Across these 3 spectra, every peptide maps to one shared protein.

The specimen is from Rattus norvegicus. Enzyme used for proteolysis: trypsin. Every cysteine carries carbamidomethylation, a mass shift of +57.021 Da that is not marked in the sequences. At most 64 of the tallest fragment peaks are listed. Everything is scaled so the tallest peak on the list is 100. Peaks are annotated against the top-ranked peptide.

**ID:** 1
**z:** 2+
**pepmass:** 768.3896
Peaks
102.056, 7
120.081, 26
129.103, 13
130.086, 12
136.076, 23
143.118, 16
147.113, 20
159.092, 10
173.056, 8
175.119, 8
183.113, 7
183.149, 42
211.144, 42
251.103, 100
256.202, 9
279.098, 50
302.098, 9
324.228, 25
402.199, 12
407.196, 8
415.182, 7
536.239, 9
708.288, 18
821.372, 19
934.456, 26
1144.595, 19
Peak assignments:
ion	m/z
imm E	102.056
y1-H2O	129.103
y1-NH3	130.086
imm Y	136.076
y1	147.113
int. GD	173.056
int. LP-CO	183.149
int. LP	211.144
a2	251.103
b2	279.098
int. GDE	302.098
int. LPI	324.228
y3	407.196
int. LGDE	415.182
y4	536.239
y6	708.288
y7	821.372
y8	934.456
y10	1144.595
Candidate sequences: {"DYLPILLGDEMQ(deam)K": "high, 98%"}

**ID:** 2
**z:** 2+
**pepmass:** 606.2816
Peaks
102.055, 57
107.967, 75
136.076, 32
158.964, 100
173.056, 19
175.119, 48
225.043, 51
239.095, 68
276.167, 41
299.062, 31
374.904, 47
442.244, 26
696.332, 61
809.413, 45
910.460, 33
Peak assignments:
ion	m/z
imm E	102.055
imm Y	136.076
b2	173.056
y1	175.119
y2	276.167
y5	696.332
y6	809.413
y7	910.460
Candidate sequences: {"DGETLYQETR": "high, 99%"}

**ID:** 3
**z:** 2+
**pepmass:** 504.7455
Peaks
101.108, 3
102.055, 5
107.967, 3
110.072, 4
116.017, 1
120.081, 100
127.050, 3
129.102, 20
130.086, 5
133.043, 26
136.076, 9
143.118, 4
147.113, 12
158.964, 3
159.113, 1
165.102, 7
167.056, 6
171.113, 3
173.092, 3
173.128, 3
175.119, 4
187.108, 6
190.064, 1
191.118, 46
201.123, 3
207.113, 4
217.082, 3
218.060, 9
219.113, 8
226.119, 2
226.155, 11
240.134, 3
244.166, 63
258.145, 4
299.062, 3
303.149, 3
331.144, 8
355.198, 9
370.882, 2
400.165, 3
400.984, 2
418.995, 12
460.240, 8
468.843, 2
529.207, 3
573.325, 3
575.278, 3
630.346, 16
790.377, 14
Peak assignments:
ion	m/z
imm K	101.108
imm F	120.081
y1-H2O	129.102
y1-NH3	130.086
imm C(cam)	133.043
int. GL-CO	143.118
y1	147.113
int. GL	171.113
int. LS-CO	173.128
int. CG-CO	190.064
a2	191.118
int. LS	201.123
int. SQ(deam)	217.082
int. CG	218.060
b2	219.113
y2-H2O	226.155
int. GLS-H2O	240.134
y2	244.166
int. GLS	258.145
int. CGL	331.144
y3-H2O	355.198
y4	460.240
y5	573.325
y6	630.346
y7	790.377
Candidate sequences: {"AFCGLSQ(deam)PK": "high, 98%"}

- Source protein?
  Lactoperoxidase (Lpo, A0ABK0KX43).

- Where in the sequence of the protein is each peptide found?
  DGETLYQETR (459-468), DYLPILLGDEMQK (482-494), AFCGLSQPK (625-633).

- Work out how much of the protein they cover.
  They cover 32 of 766 residues (4%).